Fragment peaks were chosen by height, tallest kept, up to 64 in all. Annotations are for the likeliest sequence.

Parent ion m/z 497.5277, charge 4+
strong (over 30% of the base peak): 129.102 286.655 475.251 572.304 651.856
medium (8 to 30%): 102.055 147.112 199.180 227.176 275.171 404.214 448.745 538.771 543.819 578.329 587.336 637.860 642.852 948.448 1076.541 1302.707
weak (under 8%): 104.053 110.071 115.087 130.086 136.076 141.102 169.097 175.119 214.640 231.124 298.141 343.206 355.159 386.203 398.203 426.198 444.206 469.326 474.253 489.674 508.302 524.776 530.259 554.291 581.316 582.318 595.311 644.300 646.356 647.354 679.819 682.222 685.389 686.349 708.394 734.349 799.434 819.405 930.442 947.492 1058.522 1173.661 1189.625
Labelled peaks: 147.11: y1, 275.17: y3, 404.21: y4, 475.25: y5, 572.30: y6, 286.66: y6 2+, 685.39: y7, 227.18: b2, 508.30: b8 2+, 543.82: b9 2+, 1173.66: b10, 587.34: b10 2+, 1302.71: b11, 651.86: b11 2+, 708.39: b12 2+, 129.10: y1-H2O, 130.09: y1-NH3, 386.20: y4-H2O, 554.29: y6-H2O, 578.33: b10-H2O 2+, 642.85: b11-H2O 2+, 199.18: a2, 141.10: int PA-CO, 169.10: int PA, 298.14: int PAE, 355.16: int PAEG, 426.20: int PAEGA, 102.06: imm E
ID: LLKEFRVEASELPAEGAK (confident)
Matched intensity: 66% | Bond coverage: 10 of 17 | Protein match: Large ribosomal subunit protein uL3 (rplC, B2UMU0) | Protein positions: 80-97 | Organism: Akkermansia muciniphila | Neutral mass: 1986.082 Da

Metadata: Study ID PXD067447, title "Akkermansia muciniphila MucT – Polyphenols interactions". Source species: Akkermansia muciniphila ATCC BAA-835. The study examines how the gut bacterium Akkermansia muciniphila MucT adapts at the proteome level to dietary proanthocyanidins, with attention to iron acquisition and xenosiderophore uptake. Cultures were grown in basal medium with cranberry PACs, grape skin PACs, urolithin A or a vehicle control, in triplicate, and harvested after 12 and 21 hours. Recorded for this sample: strain: MucT (ATCC BAA-835); material: cells; medium: basal medium; treatment: vehicle control; time: 21 h. The proteins had been digested by trypsin. These are HCD spectra acquired on Orbitrap Exploris 480.